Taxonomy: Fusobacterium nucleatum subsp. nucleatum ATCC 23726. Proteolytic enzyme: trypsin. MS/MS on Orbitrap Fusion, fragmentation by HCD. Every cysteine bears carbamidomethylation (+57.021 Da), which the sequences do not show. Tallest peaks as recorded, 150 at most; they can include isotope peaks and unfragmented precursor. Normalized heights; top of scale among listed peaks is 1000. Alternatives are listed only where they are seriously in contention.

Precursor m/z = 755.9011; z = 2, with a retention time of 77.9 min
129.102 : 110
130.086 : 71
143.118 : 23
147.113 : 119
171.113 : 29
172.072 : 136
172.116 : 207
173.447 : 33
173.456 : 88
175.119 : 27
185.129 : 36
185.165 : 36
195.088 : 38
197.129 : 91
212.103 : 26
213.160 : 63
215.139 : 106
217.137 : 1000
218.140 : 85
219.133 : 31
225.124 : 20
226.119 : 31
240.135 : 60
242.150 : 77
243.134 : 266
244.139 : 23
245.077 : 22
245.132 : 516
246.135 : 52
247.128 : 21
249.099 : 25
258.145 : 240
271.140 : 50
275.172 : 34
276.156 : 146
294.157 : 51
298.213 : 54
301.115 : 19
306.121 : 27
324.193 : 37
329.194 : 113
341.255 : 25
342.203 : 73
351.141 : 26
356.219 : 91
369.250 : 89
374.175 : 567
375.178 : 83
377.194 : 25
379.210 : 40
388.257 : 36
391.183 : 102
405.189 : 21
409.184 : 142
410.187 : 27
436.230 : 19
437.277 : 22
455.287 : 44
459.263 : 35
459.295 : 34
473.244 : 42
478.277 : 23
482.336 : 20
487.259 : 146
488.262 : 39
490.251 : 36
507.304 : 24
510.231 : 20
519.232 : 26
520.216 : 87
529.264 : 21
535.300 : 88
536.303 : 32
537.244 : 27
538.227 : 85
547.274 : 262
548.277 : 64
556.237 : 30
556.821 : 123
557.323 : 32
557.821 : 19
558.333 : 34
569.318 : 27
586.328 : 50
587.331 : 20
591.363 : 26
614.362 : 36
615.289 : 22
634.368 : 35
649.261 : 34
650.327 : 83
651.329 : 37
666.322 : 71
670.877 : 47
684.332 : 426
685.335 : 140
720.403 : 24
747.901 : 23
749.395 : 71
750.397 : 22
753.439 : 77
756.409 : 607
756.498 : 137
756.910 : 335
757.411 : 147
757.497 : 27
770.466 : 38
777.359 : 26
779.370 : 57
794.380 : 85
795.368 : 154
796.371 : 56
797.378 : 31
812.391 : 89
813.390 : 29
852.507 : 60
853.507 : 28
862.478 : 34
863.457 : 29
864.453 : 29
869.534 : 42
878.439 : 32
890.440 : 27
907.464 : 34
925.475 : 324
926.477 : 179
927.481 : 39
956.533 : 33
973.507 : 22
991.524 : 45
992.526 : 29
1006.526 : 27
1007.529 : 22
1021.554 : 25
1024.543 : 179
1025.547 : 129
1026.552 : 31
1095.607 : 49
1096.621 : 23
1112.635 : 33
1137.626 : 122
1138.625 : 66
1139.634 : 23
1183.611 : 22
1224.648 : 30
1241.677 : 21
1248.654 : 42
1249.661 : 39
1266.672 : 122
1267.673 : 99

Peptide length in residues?
The peptide is 13 residues long.

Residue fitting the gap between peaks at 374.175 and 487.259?
The distance between the peaks is 113.084, which fits the residue mass of leucine or isoleucine (L/I), 113.084.

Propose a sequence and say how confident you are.
MLELVLQHGVDEK - 99%

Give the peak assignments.
129.102 = y_1-H2O, 130.086 = y_1-NH3, 147.113 = y_1, 185.165 = int(LV-CO), 195.088 = int(HG), 213.160 = int(LV), 215.139 = int(LE-CO), 217.137 = a_2, 218.140 = a_2 iso1, 225.124 = int(LE-H2O), 242.150 = int(LQ), 243.134 = int(LE), 244.139 = int(LE) iso1, 245.077 = int(DE), 245.132 = b_2, 246.135 = b_2 iso1, 258.145 = y_2-H2O, 276.156 = y_2, 294.157 = int(HGV), 324.193 = int(ELV-H2O), 342.203 = int(ELV), 356.219 = int(LEL), 374.175 = b_3, 375.178 = b_3 iso1, 379.210 = int(LQH), 391.183 = y_3, 409.184 = int(HGVD), 410.187 = int(HGVD) iso1, 436.230 = int(LQHG), 455.287 = int(LELV), 459.263 = a_4, 478.277 = int(VLQH), 487.259 = b_4, 488.262 = b_4 iso1, 490.251 = y_4, 529.264 = y_5-H2O, 547.274 = y_5, 548.277 = y_5 iso1, 558.333 = a_5, 569.318 = y_10²⁺, 586.328 = b_5, 587.331 = b_5 iso1, 666.322 = y_6-H2O, 684.332 = y_6, 685.335 = y_6 iso1, 794.380 = y_7-H2O, 795.368 = y_7-NH3, 796.371 = y_7-NH3 iso1, 797.378 = y_7-NH3 iso2, 812.391 = y_7, 813.390 = y_7 iso1, 907.464 = y_8-H2O, 925.475 = y_8, 926.477 = y_8 iso1, 927.481 = y_8 iso2, 1006.526 = y_9-H2O, 1007.529 = y_9-H2O iso1, 1021.554 = b_9, 1024.543 = y_9, 1025.547 = y_9 iso1, 1026.552 = y_9 iso2, 1137.626 = y_10, 1138.625 = y_10 iso1, 1139.634 = y_10 iso2, 1248.654 = y_11-H2O, 1249.661 = y_11-H2O iso1, 1266.672 = y_11, 1267.673 = y_11 iso1
Apparently also in the isolation window: GNVEGWVSVVRPGR (2+), giving 172.072 = b_2, 175.119 = y_1, 271.140 = b_3, 329.194 = y_3, 770.466 = y_7, 869.534 = y_8, 1112.635 = y_10, 1241.677 = y_11